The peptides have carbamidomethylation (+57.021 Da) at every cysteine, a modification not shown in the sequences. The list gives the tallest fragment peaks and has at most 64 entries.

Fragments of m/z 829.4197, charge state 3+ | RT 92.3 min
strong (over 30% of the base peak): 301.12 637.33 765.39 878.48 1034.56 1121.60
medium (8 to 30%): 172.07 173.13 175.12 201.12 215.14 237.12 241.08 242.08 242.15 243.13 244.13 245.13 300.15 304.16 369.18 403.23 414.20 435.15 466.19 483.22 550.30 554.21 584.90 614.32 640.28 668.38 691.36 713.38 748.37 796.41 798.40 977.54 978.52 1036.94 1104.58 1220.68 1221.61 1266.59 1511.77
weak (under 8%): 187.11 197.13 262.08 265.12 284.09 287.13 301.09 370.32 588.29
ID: NGEISLVTYSSDVSGVIQSFVER 99%
Modified residues: none
Formula: C108H172N28O39
Intensity explained: 80%
Backbone bonds with an ion: 16 of 22
Order taken from the database: N1-G2, S5-L6, T8-D12
Peak annotations: 172.07 b2, 173.13 int. IS-CO, 175.12 y1, 187.11 int. VS, 201.12 int. IS, 215.14 int. EI-CO, 237.12 int. TY-CO, 242.15 int. IQ, 243.13 int. EI, 244.13 int. VSG, 265.12 int. TY, 284.09 b3-NH3, 287.13 y2-NH3, 300.15 int. GEI, 301.12 b3, 304.16 y2, 403.23 y3, 414.20 b4, 483.22 b5-H2O, 550.30 y4, 614.32 b6, 637.33 y5, 713.38 b7, 748.37 y6-NH3, 765.39 y6, 796.41 b8-H2O, 878.48 y7, 977.54 y8, 1034.56 y9, 1104.58 y10-NH3, 1121.60 y10, 1220.68 y11, 1266.59 b12

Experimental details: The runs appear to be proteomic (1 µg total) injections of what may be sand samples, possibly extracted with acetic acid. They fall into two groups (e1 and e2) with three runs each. Enzyme: trypsin. Fragmentation used: HCD.